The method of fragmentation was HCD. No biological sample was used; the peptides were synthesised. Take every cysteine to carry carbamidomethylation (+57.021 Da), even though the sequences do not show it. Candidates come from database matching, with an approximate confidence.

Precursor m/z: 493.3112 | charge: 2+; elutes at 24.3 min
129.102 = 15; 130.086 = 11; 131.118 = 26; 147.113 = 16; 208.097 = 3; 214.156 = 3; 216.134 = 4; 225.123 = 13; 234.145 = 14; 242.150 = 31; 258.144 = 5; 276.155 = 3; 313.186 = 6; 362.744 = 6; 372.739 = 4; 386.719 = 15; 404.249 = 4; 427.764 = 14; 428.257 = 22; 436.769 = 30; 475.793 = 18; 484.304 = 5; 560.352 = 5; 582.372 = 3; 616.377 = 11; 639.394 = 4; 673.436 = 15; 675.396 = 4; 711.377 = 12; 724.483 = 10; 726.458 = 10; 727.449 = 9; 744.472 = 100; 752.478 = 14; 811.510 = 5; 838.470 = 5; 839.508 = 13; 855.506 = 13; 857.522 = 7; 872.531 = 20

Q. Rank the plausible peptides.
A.
1. LQALRGLSK - 99%

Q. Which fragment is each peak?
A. 129.10 (y1-H2O) | 130.09 (y1-NH3) | 147.11 (y1) | 214.16 (a2) | 216.13 (y2-H2O) | 225.12 (b2-NH3) | 234.15 (y2) | 242.15 (b2) | 258.14 (GLS internal) | 313.19 (b3) | 372.74 (y7++) | 404.25 (y4) | 427.76 (y8-H2O++) | 428.26 (y8-NH3++) | 436.77 (y8++) | 484.30 (precursor-H2O++) | 560.35 (y5) | 582.37 (b5) | 639.39 (b6) | 673.44 (y6) | 724.48 (a7) | 726.46 (y7-H2O) | 727.45 (y7-NH3) | 744.47 (y7) | 752.48 (b7) | 811.51 (a8) | 839.51 (b8) | 855.51 (y8-NH3) | 872.53 (y8)

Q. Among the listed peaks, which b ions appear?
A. b2, b3, b5, b6, b7 and b8.

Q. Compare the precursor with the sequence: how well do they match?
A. theoretical_mz=493.3113; error=-0.2 ppm.

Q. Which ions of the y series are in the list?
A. y1, y2, y4, y5, y6, y7 and y8.